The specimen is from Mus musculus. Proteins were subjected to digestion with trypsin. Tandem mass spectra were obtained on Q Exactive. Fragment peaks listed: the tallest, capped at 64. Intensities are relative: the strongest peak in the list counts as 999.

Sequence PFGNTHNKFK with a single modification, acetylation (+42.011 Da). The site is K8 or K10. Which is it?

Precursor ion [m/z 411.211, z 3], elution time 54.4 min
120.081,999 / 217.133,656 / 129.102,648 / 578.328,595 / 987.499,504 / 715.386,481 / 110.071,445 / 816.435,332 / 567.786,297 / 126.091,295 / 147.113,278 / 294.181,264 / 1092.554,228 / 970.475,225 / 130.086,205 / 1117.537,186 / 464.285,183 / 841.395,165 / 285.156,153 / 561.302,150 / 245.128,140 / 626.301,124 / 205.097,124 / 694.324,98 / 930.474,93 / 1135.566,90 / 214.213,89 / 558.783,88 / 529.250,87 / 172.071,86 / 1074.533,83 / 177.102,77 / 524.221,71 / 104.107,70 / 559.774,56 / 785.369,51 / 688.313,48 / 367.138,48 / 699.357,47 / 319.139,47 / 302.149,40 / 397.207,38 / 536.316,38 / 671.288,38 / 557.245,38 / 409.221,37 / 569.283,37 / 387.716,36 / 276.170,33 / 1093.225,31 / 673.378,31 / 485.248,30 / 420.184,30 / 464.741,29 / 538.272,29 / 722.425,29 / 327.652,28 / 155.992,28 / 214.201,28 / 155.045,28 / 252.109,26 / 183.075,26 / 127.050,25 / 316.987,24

Modified at K8: PFGNTHNK[Acetyl]FK. Ion(s) y1 at 147.113 and y2 at 294.181: match for K8, no match for K10.

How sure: 99%
Annotation: 147.11 y1, 294.18 y2, 464.29 y3, 578.33 y4, 715.39 y5, 816.44 y6, 930.47 y7, 987.50 y8, 567.79 y9 2+, 245.13 b2, 302.15 b3, 327.65 b6 2+, 129.10 y1-H2O, 130.09 y1-NH3, 276.17 y2-H2O, 561.30 y4-NH3, 970.48 y8-NH3, 485.25 y8-H2O 2+, 1117.54 y9-NH3, 558.78 y9-H2O 2+, 319.14 b6-NH3 2+, 217.13 a2, 172.07 internal-GN, 177.10 internal-FG-CO, 205.10 internal-FG, 252.11 internal-HN, 285.16 internal-NK[Acetyl], 420.18 internal-FGNT, 569.28 internal-HNK[Acetyl]F, 110.07 imm(H), 120.08 imm(F), 126.09 imm(K(ac)-NH3)